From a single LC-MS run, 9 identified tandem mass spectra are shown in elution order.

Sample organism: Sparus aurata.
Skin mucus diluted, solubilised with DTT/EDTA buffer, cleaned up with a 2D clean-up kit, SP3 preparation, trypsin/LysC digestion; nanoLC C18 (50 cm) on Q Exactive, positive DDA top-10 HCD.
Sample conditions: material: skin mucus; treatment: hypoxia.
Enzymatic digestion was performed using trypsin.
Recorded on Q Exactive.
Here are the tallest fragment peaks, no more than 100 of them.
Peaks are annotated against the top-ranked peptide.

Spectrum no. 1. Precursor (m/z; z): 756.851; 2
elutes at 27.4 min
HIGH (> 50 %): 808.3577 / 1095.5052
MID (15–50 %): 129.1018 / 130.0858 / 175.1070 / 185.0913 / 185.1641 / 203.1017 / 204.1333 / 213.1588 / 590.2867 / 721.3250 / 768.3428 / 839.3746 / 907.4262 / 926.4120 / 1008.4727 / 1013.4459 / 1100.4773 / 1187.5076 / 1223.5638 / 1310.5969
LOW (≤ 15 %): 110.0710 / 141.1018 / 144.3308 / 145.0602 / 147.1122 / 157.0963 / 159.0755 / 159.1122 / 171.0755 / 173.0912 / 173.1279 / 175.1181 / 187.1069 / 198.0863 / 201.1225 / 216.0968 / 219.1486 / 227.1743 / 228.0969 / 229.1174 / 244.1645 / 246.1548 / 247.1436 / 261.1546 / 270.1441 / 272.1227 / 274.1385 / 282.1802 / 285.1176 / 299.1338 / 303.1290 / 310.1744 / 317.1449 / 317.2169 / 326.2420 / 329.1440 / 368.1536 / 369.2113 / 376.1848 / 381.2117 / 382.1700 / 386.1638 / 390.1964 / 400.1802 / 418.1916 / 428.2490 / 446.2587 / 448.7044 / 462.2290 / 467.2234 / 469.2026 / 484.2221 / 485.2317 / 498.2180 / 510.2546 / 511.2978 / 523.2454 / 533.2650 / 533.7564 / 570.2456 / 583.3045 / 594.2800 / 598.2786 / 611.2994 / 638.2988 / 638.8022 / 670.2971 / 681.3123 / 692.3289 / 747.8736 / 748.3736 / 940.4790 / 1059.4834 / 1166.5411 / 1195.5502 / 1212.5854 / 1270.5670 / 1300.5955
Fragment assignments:
175.1070,a2+
175.1181,y1+
185.0913,b2-H2O+
198.0863,int(SGA-H2O)
203.1017,b2+
216.0968,int(SGA)
246.1548,y2+
272.1227,b3-H2O+
303.1290,int(SGAS)
317.1449,int(TSGA)
329.1440,b4-H2O+
390.1964,a5+
400.1802,b5-H2O+
418.1916,b5+
462.2290,y4+
533.2650,y5+
590.2867,y6+
721.3250,y7+
808.3577,y8+
907.4262,y9+
1008.4727,y10+
1095.5052,y11+
1166.5411,y12+
1223.5638,y13+
1310.5969,y14+
Best match: TTSGASTVSMGASEAR
Confidence: 0.99
Bonds covered: 13 of 15
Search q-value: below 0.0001
Source protein: Tumor protein 63 (p63) (TP63, A0A671UWB9)
Neutral mass: 1511.687 Da

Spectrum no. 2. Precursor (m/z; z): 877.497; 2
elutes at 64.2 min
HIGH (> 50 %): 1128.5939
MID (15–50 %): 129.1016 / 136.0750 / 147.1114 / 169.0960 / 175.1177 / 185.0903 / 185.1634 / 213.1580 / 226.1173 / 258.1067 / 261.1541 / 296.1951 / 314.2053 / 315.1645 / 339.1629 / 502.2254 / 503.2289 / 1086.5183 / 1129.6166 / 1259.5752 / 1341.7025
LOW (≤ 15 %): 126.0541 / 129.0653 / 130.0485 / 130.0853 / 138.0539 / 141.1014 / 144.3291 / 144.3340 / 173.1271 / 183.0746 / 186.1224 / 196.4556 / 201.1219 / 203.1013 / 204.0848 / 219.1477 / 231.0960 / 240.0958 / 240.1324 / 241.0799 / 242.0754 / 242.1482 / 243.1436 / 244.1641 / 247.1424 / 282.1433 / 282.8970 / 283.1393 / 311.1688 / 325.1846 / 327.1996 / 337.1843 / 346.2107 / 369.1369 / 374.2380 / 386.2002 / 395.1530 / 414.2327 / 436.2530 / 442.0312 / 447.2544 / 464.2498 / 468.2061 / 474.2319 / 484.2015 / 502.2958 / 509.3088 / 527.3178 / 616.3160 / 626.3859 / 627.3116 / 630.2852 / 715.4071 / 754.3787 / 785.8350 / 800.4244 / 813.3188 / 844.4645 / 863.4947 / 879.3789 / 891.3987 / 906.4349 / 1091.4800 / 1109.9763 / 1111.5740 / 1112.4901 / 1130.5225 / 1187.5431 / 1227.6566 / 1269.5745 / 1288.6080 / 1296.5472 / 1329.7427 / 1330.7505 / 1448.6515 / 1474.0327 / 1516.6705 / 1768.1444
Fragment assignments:
129.1016,y1-H2O+
130.0853,y1-NH3+
147.1114,y1+
185.1634,a2+
213.1580,b2+
296.1951,b3-H2O+
311.1688,int(NVP)
314.2053,b3+
315.1645,int(TVN)
327.1996,int(VVQ)
386.2002,y3-NH3+
414.2327,int(VTVN)
502.2958,y4+
509.3088,b5-H2O+
527.3178,b5+
626.3859,b6+
715.4071,y7+
1111.5740,y11-NH3+
1128.5939,y11+
1227.6566,y12+
1341.7025,y13+
Best match: IVTVNVPTSQGGVVQQK
Confidence: 0.99
Bonds covered: 8 of 16
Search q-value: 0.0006
Source protein: Bromodomain PHD finger transcription factor (BPTF, A0A671U7X8)
Neutral mass: 1752.979 Da

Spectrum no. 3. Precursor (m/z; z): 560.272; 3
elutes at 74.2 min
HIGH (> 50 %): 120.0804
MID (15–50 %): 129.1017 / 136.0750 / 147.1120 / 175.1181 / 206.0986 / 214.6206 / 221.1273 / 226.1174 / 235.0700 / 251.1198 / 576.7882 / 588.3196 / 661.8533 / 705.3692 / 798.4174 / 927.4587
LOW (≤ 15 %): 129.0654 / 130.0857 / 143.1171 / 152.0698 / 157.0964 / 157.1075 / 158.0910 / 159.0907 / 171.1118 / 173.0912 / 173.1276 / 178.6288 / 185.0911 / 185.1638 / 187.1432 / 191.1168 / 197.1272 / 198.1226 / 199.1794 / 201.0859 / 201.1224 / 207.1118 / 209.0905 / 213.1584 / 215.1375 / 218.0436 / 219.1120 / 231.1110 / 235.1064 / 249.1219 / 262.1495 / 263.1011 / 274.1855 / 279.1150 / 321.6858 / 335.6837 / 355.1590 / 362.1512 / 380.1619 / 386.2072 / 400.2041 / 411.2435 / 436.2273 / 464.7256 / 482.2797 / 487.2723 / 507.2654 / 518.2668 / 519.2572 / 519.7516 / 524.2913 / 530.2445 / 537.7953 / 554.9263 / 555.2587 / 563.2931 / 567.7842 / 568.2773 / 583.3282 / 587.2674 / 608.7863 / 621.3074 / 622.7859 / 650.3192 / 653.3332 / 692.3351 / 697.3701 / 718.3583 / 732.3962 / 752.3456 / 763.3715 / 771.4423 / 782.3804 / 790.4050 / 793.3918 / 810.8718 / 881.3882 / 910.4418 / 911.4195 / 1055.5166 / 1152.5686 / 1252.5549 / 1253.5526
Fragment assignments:
120.0804,imm(F)
157.1075,y1-H2O+
158.0910,y1-NH3+
175.1181,y1+
251.1198,a2+
274.1855,y2+
279.1150,b2+
355.1590,int(PQE)
362.1512,b3-H2O+
380.1619,b3+
411.2435,y3+
482.2797,y4+
519.2572,y9-H2O++
519.7516,y9-NH3++
567.7842,y10-H2O++
568.2773,y10-NH3++
576.7882,y10++
583.3282,y5+
650.3192,y11++
692.3351,y12-NH3++
697.3701,y6+
752.3456,b6+
798.4174,y7+
881.3882,b7+
927.4587,y8+
1055.5166,y9+
1152.5686,y10+
Best match: MFTFPQETNTAHVR
Confidence: 0.98
Bonds covered: 12 of 13
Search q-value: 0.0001
Neutral mass: 1677.794 Da

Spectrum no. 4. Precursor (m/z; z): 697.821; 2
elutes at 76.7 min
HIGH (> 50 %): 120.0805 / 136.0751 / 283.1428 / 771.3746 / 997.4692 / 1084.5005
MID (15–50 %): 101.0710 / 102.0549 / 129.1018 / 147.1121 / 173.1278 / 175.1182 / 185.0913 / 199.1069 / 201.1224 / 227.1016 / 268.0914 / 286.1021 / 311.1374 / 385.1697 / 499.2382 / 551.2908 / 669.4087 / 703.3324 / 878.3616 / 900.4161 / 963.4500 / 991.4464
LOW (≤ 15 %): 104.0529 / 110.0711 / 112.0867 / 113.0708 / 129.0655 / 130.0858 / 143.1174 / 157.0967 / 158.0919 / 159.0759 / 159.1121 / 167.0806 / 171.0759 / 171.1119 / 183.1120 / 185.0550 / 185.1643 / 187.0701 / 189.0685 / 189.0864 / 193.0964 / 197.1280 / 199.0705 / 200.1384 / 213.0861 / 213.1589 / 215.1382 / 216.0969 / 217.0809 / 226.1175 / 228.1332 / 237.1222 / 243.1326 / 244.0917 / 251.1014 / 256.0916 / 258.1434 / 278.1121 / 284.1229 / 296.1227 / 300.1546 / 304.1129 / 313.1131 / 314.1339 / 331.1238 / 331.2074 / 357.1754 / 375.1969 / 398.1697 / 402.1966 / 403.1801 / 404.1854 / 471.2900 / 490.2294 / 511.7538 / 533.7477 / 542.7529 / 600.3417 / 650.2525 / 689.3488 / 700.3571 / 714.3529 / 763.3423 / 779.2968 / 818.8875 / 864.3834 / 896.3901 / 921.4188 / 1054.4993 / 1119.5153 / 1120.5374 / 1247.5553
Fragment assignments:
102.0549,imm(E)
112.0867,imm(R-NH3)
120.0805,imm(F)
129.1018,int(GV-CO)
136.0751,imm(Y)
157.0967,int(GV)
158.0919,y1-NH3+
159.0759,int(EG-CO)
167.0806,int(SP-H2O)
175.1182,y1+
185.0913,int(SP)
187.0701,int(EG)
199.1069,int(PE-CO)
227.1016,int(PE)
251.1014,int(YS)
278.1121,int(GYG)
283.1428,a2+
284.1229,int(PEG)
296.1227,int(SPE-H2O)
311.1374,b2+
314.1339,int(SPE)
331.2074,y3+
398.1697,b3+
490.2294,y9-H2O++
499.2382,y9++
533.7477,y10-H2O++
542.7529,y10++
551.2908,y5+
714.3529,y6+
771.3746,y7+
900.4161,y8+
997.4692,y9+
1084.5005,y10+
1247.5553,y11+
Best match: FYSPEGYGYGVR
Confidence: 0.99
Bonds covered: 9 of 11
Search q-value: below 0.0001
Neutral mass: 1393.627 Da

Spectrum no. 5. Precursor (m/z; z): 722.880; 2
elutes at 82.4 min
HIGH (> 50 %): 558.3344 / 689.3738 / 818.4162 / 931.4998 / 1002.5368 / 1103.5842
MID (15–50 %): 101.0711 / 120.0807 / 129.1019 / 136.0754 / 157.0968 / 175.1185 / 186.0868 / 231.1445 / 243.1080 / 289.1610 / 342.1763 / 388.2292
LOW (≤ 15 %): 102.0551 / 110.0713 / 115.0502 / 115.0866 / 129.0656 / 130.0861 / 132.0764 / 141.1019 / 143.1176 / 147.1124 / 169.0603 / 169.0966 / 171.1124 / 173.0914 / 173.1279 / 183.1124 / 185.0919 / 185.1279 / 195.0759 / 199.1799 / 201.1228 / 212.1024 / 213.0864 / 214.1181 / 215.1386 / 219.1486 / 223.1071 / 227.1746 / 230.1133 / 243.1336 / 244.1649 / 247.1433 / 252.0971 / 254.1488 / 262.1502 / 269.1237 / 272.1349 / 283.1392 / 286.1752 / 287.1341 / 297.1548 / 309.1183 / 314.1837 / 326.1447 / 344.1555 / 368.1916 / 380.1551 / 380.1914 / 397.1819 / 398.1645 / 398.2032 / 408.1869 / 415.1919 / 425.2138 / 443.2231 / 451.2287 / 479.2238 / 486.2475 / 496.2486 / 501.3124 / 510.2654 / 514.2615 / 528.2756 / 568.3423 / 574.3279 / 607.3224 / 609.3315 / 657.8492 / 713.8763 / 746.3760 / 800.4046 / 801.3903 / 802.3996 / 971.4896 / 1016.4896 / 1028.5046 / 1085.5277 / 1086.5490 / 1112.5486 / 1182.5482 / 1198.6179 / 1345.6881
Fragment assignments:
101.0711,imm(Q)
102.0551,imm(E)
115.0502,int(GG)
129.1019,a2+
143.1176,int(GL-CO)
157.0968,b2+
171.1124,int(GL)
173.0914,int(TA)
175.1185,y1+
185.1279,int(AL)
186.0868,int(GQ)
212.1024,int(QT-H2O)
214.1181,b3+
215.1386,int(LE-CO)
230.1133,int(QT)
243.1080,int(GGQ)
243.1336,int(LE)
269.1237,int(GQT-H2O)
272.1349,y2-NH3+
286.1752,int(TAL)
287.1341,int(GQT)
289.1610,y2+
314.1837,a4+
342.1763,b4+
344.1555,int(GGQT)
388.2292,y3+
425.2138,b5-H2O+
443.2231,b5+
496.2486,b6-H2O+
501.3124,y4+
514.2615,b6+
558.3344,y5+
607.3224,y11-H2O++
609.3315,b7-H2O+
689.3738,y6+
713.8763,parent-H2O++
800.4046,y7-H2O+
801.3903,y7-NH3+
802.3996,y7-NH3+ isotope
818.4162,y7+
931.4998,y8+
1002.5368,y9+
1086.5490,y10-NH3+
1103.5842,y10+
1345.6881,y13+
Best match: VGGQTALEMGLVNR
Confidence: 0.99
Bonds covered: 13 of 13
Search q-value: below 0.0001
Source protein: Enoyl CoA hydratase domain containing 2 (ECHDC2, A0A671VB09)
Neutral mass: 1443.745 Da

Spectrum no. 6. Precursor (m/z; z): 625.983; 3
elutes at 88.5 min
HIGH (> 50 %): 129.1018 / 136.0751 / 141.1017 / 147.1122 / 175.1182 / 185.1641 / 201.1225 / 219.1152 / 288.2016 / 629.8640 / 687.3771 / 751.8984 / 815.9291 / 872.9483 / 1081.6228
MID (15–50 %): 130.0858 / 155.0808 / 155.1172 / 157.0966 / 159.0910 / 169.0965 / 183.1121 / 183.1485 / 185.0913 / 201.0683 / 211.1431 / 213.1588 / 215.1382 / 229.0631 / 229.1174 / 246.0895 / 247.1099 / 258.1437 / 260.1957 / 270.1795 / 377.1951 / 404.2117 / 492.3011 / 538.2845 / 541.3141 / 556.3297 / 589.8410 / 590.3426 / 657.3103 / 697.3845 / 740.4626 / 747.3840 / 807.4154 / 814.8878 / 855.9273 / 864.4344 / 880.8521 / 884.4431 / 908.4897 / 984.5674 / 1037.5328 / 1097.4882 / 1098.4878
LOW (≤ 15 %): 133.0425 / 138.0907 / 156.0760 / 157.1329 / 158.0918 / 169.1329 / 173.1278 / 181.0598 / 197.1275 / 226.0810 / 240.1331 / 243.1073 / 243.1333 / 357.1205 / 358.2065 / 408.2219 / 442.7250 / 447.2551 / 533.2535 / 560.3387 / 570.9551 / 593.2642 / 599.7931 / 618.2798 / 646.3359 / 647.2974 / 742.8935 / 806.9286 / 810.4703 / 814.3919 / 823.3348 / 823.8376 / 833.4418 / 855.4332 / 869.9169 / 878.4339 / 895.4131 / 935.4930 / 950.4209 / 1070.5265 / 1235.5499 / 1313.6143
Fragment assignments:
158.0918,y1-NH3+
175.1182,y1+
229.0631,b2-NH3+
246.0895,b2+
288.2016,y2+
357.1205,b3-NH3+
492.3011,y8++
556.3297,y9++
629.8640,y10++
687.3771,y11++
740.4626,y6+
742.8935,y12-H2O++
751.8984,y12++
806.9286,y13-H2O++
807.4154,y13-NH3++
815.9291,y13++
864.4344,y14-NH3++
872.9483,y14++
Best match: MNQEDFQSRPILELR
Confidence: 0.99
Bonds covered: 10 of 14
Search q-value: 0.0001
Source protein: Engulfment and cell motility 1 (ELMO1, A0A671UG74)
Neutral mass: 1874.927 Da
Probably co-isolated: IDSC[Carbamidomethyl]YHFEEVTDAMR, 3+, precursor 624.93. Ions: b2+ 229.1174, y3+ 377.1951, y5+ 593.2642, y8+ 950.4209, y9+ 1097.4882

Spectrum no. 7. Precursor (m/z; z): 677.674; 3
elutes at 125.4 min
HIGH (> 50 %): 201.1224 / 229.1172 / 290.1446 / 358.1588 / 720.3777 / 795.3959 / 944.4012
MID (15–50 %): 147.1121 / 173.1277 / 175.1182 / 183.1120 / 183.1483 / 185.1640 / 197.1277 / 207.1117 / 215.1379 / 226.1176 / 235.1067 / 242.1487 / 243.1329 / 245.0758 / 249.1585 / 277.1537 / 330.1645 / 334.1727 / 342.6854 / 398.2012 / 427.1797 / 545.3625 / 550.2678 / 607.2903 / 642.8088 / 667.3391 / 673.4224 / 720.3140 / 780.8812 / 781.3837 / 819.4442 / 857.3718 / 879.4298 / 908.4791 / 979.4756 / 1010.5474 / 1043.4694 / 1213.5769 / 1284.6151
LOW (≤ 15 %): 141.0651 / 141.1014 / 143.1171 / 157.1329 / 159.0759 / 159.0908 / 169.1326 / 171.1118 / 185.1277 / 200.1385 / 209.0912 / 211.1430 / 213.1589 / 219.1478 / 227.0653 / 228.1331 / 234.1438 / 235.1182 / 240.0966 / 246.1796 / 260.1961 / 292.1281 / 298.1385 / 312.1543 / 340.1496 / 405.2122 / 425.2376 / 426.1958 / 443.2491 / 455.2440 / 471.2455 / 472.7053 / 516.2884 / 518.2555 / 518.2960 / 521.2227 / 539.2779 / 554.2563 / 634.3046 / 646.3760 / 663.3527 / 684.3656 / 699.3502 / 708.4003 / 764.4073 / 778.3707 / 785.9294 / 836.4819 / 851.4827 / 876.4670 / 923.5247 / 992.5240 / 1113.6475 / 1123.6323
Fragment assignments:
175.1182,y1+
201.1224,a2+
229.1172,b2+
242.1487,int(IAG)
290.1446,y2+
330.1645,a3+
340.1496,b3-H2O+
358.1588,b3+
405.2122,int(YIAG)
443.2491,a4+
471.2455,b4+
472.7053,y8++
518.2555,y4+
521.2227,int(DEIY)
607.2903,y11++
634.3046,b5+
642.8088,y12++
699.3502,y13++
720.3140,y6+
780.8812,y14++
781.3837,y14++ isotope
857.3718,y7+
944.4012,y8+
1043.4694,y9+
1213.5769,y11+
1284.6151,y12+
Best match: LDEIYIAGLVSHSDLDDR
Confidence: 0.99
Bonds covered: 13 of 17
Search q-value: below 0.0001
Source protein: Synaptotagmin binding, cytoplasmic RNA interacting protein, like (SYNCRIP, A0A671YXQ6)
Neutral mass: 2030.000 Da
Probably co-isolated: IPAEQQQLLSSYQSLVVK, 3+, precursor 677.71. Ions: y1+ 147.1121, b2+ 211.1430, y2+ 246.1796, b5+ 539.2779, y5+ 545.3625, b6+ 667.3391, y6+ 673.4224, b7+ 795.3959, y7+ 836.4819, b8+ 908.4791, y9+ 1010.5474, y10+ 1123.6323

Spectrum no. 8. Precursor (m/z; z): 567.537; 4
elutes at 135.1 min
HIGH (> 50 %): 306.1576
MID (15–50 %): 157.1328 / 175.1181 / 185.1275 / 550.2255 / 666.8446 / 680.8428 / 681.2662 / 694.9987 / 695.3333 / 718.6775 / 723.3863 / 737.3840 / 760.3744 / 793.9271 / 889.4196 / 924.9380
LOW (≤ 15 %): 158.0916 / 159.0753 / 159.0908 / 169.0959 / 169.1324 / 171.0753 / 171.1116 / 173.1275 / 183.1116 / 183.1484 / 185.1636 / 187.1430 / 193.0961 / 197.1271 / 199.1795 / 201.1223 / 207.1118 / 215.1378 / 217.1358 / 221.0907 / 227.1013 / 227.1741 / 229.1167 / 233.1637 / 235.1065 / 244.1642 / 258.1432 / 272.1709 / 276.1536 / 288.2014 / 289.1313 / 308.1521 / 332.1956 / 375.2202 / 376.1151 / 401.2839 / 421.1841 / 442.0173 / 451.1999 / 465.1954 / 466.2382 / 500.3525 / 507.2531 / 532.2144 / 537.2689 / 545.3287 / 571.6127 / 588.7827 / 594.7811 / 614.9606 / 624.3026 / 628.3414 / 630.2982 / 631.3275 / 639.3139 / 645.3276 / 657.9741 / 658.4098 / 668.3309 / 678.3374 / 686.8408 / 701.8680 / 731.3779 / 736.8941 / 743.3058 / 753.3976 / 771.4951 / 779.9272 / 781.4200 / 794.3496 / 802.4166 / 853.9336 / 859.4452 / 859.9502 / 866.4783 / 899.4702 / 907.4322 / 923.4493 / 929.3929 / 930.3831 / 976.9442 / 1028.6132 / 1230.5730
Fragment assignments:
157.1328,a2+
158.0916,y1-NH3+
175.1181,y1+
185.1275,b2+
199.1795,int(IL-CO)
207.1118,int(YA-CO)
227.1741,int(IL)
235.1065,int(YA)
289.1313,y2-NH3+
306.1576,y2+
376.1151,int(MED)
421.1841,y3+
532.2144,y4-H2O+
550.2255,y4+
645.3276,b10++
680.8428,b11++
681.2662,y5+
694.9987,y16+++
695.3333,y16+++ isotope
718.6775,y17+++
737.3840,b12++
793.9271,b13++
794.3496,y6+
859.4452,b14++
859.9502,b14++ isotope
889.4196,y7-H2O+
907.4322,y7+
976.9442,y15-NH3++
Best match: IALEEERREYAILMEDMR
Confidence: 0.99
Bonds covered: 10 of 17
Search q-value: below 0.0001
Source protein: Envoplakin-like (LOC115575925, A0A671TZM8)
Neutral mass: 2266.119 Da

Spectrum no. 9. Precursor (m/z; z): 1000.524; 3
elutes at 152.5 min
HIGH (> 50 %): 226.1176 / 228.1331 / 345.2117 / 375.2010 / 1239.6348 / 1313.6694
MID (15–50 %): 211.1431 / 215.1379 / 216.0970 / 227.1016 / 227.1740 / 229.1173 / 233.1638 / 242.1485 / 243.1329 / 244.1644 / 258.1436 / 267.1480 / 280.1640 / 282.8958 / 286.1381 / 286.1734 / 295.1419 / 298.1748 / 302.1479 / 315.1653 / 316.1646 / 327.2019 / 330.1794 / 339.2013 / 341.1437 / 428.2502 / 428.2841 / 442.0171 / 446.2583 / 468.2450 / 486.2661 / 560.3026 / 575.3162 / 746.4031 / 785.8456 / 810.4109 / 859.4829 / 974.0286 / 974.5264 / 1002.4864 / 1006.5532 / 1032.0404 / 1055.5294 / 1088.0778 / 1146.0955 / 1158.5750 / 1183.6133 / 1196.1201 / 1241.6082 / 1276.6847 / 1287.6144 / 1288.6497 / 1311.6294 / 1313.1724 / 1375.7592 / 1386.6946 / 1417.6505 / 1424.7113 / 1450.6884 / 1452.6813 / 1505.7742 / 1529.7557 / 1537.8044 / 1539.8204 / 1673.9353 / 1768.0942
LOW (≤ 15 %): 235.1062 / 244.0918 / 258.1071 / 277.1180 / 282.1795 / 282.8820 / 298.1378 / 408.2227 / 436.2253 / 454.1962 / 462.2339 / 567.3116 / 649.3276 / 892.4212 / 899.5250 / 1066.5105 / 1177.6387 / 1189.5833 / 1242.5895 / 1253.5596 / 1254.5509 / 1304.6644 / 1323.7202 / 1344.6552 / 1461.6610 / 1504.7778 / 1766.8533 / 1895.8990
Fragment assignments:
228.1331,b2+
315.1653,int(VNT)
327.2019,y3-H2O+
345.2117,y3+
375.2010,b3+
428.2502,y4-H2O+
446.2583,y4+
560.3026,y5+
746.4031,y7+
859.4829,y8+
974.0286,y18++
974.5264,y18++ isotope
1006.5532,y9+
1088.0778,y20++
1196.1201,y22++
1239.6348,y23++
1304.6644,y24-NH3++
1313.1724,y24++
1313.6694,y24++ isotope
1386.6946,y25++
Best match: NLFFSTDIDSAIRDADLVFISVNTPTK
Confidence: 0.90
Bonds covered: 12 of 26
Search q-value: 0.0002
Source protein: UDP-glucose 6-dehydrogenase (UGDH, A0A671TG35)
Neutral mass: 2998.550 Da